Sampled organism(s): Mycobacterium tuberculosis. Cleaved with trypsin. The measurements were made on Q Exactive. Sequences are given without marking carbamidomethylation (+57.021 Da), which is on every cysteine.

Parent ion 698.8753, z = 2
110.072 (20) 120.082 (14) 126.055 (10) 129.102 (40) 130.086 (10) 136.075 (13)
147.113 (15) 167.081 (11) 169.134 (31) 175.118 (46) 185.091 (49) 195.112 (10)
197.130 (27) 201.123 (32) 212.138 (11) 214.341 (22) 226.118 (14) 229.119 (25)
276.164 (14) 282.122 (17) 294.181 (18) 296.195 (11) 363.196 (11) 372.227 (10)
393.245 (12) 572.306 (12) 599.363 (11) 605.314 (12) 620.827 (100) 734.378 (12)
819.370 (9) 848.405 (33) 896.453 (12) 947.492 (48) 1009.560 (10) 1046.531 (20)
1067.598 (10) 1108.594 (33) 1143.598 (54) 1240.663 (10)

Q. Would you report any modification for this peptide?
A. No, none to report.

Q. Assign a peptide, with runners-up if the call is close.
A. GVPPVVNEEISTR
ID confidence: firm
Competing matches: none

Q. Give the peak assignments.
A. 620.827 is y11^2, 1143.598 is y10, 947.492 is y8, 175.118 is y1, 129.102 is a2, 848.405 is y7, 201.123 is IS internal, 1046.531 is y9, 294.181 is VPP internal, 276.164 is y2, 605.314 is y5, 572.306 is y10^2, 393.245 is VPPV internal, 734.378 is y6, 296.195 is PVV internal, 363.196 is y3, 195.112 is PP internal, 1240.663 is y11

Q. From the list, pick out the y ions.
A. y1, y2, y3, y5, y6, y7, y8, y9, y10 and y11.

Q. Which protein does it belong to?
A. N-acyl-L-amino acid amidohydrolase (amiA1, A0A655IJV4), residues 296 to 308 (shared; other genes: 1).